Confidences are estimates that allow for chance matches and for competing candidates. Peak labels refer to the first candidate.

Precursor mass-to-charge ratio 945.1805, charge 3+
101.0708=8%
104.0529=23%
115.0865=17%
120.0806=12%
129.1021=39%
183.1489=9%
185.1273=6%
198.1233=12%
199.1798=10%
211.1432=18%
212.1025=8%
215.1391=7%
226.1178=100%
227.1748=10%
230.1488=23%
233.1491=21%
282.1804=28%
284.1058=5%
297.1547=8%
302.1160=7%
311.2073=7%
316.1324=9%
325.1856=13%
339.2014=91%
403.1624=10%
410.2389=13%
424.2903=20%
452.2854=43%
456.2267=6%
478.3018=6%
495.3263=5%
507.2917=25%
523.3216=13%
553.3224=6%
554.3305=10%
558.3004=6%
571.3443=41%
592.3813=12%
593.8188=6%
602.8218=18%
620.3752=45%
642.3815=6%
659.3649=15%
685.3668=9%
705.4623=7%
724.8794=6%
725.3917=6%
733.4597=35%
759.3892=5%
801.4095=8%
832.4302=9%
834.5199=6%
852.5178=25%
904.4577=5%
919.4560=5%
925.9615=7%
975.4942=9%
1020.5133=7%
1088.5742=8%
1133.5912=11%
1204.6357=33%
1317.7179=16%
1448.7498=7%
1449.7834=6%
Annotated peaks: 101.0708 -> imm Q, 104.0529 -> imm M, 120.0806 -> imm F, 215.1391 -> y2-H2O, 230.1488 -> b2, 233.1491 -> y2, 282.1804 -> int PLA, 297.1547 -> int APQ, 325.1856 -> int PNL, 339.2014 -> int PQL, 410.2389 -> int LAPQ, 452.2854 -> int PQLI, 456.2267 -> int PNLM, 507.2917 -> int PLAPQ, 554.3305 -> b5, 558.3004 -> b10-H2O 2+, 571.3443 -> y5, 593.8188 -> b11-H2O 2+, 602.8218 -> b11 2+, 620.3752 -> int PLAPQL, 642.3815 -> y6, 659.3649 -> b12 2+, 685.3668 -> b6, 724.8794 -> b13 2+, 759.3892 -> b14-H2O 2+, 832.4302 -> b7, 834.5199 -> y8-H2O, 852.5178 -> y8, 919.4560 -> b8, 925.9615 -> b17-H2O 2+, 1020.5133 -> b9, 1133.5912 -> b10, 1204.6357 -> b11, 1317.7179 -> b12, 1448.7498 -> b13
ID: TKPNLMFSTLAIMSTMTLPLAPQLIT
Reliability: 99%
Formula: C128H217N29O36S3; Calculated mass: 2832.5203 Da; Matched intensity: 60%; Bonds covered: 14 of 25

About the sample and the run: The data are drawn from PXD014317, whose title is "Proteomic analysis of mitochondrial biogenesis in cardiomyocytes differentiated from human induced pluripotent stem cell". The study's record names Homo sapiens and Mus musculus. Recorded for this sample: material: heart; time: adult (90 days); extract: mitochondria-enriched protein extract. Proteins were subjected to digestion with trypsin. Instrument used: Q Exactive.